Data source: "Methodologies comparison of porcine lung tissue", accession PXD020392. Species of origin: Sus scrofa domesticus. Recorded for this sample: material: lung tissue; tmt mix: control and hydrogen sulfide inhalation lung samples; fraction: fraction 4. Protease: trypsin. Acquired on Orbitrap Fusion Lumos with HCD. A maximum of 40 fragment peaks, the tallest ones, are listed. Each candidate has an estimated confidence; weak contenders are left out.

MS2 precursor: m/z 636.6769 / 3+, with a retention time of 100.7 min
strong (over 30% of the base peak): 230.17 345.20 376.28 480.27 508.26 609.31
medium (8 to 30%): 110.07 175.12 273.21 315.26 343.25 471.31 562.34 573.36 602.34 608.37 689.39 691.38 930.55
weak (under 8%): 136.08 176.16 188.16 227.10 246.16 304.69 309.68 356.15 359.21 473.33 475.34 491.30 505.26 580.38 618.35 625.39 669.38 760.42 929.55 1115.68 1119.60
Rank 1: [+229.1629]-M[+15.9949]QLAAESLQEADK[+229.1629], 0.90
Mods: a TMT 6/10/11-plex tag on the N-terminus, oxidation on M1 and a TMT 6/10/11-plex tag on K13 | Molecular formula: C75[13C]8H140N18[15N]2O28S | Theoretical neutral mass: 1907.0076 Da | Matched intensity: 29% | Cleavages seen: 8 of 12 | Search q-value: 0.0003 | Measured neutral mass: 1907.009 Da
Fragment matches: 376.28 y1 | 491.30 y2 | 246.16 y2 2+ | 562.34 y3 | 691.38 y4 | 505.26 b2 | 618.35 b3 | 689.39 b4 | 760.42 b5 | 625.39 b4-CH4SO | 230.17 intact tag